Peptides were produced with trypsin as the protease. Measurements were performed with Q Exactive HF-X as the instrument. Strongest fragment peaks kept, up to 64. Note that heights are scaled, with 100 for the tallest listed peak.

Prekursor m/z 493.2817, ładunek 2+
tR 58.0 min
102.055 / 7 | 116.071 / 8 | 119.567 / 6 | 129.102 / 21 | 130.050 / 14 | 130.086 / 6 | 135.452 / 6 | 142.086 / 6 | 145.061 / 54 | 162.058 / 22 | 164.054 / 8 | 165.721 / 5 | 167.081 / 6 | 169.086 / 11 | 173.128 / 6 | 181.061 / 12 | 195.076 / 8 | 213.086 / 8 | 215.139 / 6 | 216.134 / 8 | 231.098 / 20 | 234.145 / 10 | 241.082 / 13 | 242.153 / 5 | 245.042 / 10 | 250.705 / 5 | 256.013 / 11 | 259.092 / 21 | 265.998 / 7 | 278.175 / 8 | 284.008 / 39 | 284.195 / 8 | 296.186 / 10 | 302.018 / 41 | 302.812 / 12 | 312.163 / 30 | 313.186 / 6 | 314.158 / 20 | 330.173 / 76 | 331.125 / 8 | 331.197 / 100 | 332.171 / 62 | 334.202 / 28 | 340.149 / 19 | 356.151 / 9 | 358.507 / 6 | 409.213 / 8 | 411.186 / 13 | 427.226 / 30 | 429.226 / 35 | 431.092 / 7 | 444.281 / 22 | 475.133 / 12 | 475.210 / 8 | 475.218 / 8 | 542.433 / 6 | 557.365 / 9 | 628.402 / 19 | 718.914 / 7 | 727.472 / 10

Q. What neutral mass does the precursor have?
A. Neutral mass = 2 × (m/z − 1.00728) = 984.549 Da.

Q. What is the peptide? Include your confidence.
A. EEVAIIPSK
Confidence in the match: 99%

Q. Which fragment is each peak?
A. 102.055 a(1), 129.102 y(1)-H2O, 130.086 y(1)-NH3, 216.134 y(2)-H2O, 231.098 a(2), 234.145 y(2), 241.082 b(2)-H2O, 259.092 b(2), 284.195 int(VAI), 313.186 y(3)-H2O, 331.197 y(3), 340.149 b(3)-H2O, 411.186 b(4)-H2O, 444.281 y(4), 557.365 y(5), 628.402 y(6), 727.472 y(7)

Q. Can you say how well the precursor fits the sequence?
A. The calculated m/z equals 493.2819; accordingly, the error equals -0.3 ppm.

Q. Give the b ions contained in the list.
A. b2.

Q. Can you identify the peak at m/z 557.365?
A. Assignment for m/z 557.365: y(5), i.e. the last 5 residues (IIPSK), charge 1+.

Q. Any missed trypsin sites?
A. None present.